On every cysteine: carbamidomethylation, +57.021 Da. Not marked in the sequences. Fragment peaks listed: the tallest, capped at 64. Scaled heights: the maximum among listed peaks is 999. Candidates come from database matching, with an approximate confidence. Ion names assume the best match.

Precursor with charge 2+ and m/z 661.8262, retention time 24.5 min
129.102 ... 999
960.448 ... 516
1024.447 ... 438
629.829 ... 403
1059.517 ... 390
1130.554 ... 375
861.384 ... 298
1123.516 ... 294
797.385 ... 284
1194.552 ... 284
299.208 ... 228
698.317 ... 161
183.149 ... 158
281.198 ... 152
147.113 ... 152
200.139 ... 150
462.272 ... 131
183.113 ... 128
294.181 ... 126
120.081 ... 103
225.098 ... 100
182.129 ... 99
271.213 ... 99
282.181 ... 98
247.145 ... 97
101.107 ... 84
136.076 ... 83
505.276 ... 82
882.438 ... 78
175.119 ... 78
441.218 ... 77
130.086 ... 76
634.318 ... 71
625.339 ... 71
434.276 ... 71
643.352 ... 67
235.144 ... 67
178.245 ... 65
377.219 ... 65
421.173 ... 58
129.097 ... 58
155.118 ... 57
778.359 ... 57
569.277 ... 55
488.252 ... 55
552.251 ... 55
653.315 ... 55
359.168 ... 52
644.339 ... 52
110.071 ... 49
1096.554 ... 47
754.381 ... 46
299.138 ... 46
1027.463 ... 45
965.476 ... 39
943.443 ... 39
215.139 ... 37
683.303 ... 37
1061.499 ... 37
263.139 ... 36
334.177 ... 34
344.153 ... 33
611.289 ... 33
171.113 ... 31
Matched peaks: a1 = 101.11 | imm. F = 120.08 | y1-H2O = 129.10 | y1-NH3 = 130.09 | imm. Y = 136.08 | y1 = 147.11 | int AV = 171.11 | b2-H2O = 182.13 | b2-NH3 = 183.11 | b2 = 200.14 | int VY-CO = 235.14 | int VY = 263.14 | a3 = 271.21 | b3-H2O = 281.20 | b3-NH3 = 282.18 | y2 = 294.18 | b3 = 299.21 | int AVY = 334.18 | y3-CH4SO = 377.22 | int YEQ = 421.17 | a4 = 434.28 | y3 = 441.22 | b4 = 462.27 | y4-CH4SO = 505.28 | y4-NH3 = 552.25 | y4 = 569.28 | b5 = 625.34 | parent-CH4SO^2+ = 629.83 | y5-CH4SO = 634.32 | parent-NH3^2+ = 653.32 | y5 = 698.32 | b6 = 754.38 | y6-CH4SO = 797.39 | y6 = 861.38 | b7 = 882.44 | y7-CH4SO = 960.45 | b8-CH4SO = 965.48 | y7 = 1024.45 | y8-CH4SO = 1059.52 | y8 = 1123.52 | y9-CH4SO = 1130.55 | y9 = 1194.55
Rank 1: KAVYYEQM[+15.9949]FK (99%)
Modifications: oxidation on M8 | Molecular formula: C62H91N13O17S | Precursor error: +0.1 ppm | Backbone bonds with an ion: 9 of 9 | Precursor neutral mass: 1321.638 Da

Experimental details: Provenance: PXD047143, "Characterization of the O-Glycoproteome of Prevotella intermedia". Sample source (organism): Prevotella intermedia ATCC 25611 = DSM 20706. Sample details: strain: ATCC 25611. Cleavage enzyme: trypsin. MS/MS on Orbitrap Fusion Lumos, fragmentation by HCD.